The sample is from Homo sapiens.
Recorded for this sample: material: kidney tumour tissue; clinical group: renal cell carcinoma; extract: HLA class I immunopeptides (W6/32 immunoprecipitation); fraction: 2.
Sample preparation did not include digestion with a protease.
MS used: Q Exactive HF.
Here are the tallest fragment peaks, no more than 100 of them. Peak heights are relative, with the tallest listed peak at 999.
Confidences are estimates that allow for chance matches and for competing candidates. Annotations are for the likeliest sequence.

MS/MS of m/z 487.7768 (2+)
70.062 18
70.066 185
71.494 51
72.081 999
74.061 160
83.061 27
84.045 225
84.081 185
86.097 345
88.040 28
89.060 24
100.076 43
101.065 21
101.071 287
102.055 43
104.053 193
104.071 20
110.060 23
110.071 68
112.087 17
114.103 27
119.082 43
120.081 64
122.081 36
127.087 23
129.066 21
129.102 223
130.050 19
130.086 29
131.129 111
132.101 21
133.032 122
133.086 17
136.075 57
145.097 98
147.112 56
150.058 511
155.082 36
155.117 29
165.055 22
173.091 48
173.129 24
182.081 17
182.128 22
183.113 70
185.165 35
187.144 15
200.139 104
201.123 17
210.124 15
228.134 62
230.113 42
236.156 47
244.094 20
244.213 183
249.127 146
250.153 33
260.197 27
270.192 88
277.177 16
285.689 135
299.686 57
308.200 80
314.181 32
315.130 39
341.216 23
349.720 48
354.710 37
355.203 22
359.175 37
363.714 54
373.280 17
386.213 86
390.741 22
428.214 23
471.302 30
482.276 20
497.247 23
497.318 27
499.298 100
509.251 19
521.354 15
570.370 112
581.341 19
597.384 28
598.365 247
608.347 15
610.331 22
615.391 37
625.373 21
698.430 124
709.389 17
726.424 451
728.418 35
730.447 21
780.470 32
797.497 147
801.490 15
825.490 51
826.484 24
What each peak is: y1 +M 150.058 | y2 +V 249.127 | b2 +TQ 230.113 | b3 +R 386.213 | b4 +L 499.298 | b4²⁺ 250.153 | b5 +V 598.365 | b5²⁺ 299.686 | b6 +Q 726.424 | b6²⁺ 363.714 | b7 +V 825.490 | y3-H2O 359.175 | y6-NH3 728.418 | b4-NH3 482.276 | b5-NH3 581.341 | b6-H2O²⁺ 354.710 | b6-NH3²⁺ 355.203 | a1 74.061 | a4 471.302 | a5 570.370 | a6 698.430 | a7 797.497 | int(VQ-CO) 200.139 | int(VQ) 228.134 | int(RL) 270.192 | int(LVQ) 341.216 | int(QRLV) 497.318 | V immonium 72.081 | Q-NH3 immonium 84.045 | L/I immonium 86.097 | Q immonium 101.071 | M immonium 104.053 | R-NH3 immonium 112.087
Call: TQRLVQVM
Certainty: 99%
Calculated mass: 973.5379 Da
Cleavages seen: 6 of 7
Measured neutral mass: 973.539 Da
Order taken from the database: T1-Q2